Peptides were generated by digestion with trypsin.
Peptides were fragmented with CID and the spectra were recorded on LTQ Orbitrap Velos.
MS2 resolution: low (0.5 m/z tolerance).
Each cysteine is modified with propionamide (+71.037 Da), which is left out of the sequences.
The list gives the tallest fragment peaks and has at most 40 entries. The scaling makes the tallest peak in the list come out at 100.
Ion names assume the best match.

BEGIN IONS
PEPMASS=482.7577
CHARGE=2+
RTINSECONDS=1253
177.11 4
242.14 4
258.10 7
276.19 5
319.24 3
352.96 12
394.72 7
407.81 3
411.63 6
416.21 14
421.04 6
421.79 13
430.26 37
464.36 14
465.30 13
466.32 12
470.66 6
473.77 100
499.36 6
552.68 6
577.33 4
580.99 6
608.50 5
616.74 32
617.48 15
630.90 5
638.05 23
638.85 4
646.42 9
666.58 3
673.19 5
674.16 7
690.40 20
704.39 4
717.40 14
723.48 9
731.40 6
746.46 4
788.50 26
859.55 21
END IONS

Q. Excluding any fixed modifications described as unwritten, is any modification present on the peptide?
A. Negative.

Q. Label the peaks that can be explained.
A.
177.11	y(2)
242.14	b(2)
319.24	y(4)
430.26	b(8)^2
466.32	y(5)
473.77	p-H2O^2
499.36	b(4)
577.33	y(6)-NH3
646.42	b(5)
717.40	b(6)
723.48	y(7)
788.50	b(7)
859.55	b(8)

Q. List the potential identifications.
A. IKEQFAAAS
Estimated probability: 99%
Other candidates: none close

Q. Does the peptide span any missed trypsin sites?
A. Missed after K2; count 1.